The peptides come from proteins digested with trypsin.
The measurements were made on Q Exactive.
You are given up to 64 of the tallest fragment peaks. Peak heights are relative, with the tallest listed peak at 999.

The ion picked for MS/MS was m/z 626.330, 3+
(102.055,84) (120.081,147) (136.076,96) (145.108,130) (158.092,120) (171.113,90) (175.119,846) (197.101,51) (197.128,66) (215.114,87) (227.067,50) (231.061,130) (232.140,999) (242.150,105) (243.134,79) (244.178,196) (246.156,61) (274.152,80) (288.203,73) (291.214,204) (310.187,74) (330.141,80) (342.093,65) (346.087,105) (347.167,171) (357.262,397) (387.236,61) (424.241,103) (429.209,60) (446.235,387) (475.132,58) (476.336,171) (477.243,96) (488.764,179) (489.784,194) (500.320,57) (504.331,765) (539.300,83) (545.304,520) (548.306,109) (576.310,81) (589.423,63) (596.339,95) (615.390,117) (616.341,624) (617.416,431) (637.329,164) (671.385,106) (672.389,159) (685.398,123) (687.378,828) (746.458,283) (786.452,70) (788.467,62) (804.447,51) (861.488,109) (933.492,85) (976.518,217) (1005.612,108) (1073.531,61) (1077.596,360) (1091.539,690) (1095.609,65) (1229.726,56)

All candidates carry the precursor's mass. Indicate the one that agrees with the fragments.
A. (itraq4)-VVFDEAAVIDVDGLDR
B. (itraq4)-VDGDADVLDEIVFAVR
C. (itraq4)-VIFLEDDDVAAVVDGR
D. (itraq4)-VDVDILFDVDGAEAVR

C: (itraq4)-VIFLEDDDVAAVVDGR. Ion matches (b and y): 2 for A, 2 for B, 16 for C and 3 for D.

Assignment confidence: 0.99
Matched peaks:
y1	175.119
y2	232.140
y3	347.167
y4	446.235
y5	545.304
y6	616.341
y7	687.378
y8	786.452
b1	244.178
b2	357.262
b3	504.331
b4	617.416
b5	746.458
b6	861.488
b7	976.518
b8	1091.539
y1-NH3	158.092
y2-NH3	215.114
y3-NH3	330.141
y4-NH3	429.209
b8-H2O	1073.531
a3	476.336
a4	589.423
internal VA	171.113
internal DD	231.061
internal VAA	242.150
internal LE	243.134
internal DDD	346.087
internal EDDD	475.132
imm E	102.055
imm F	120.081
tag ion	145.108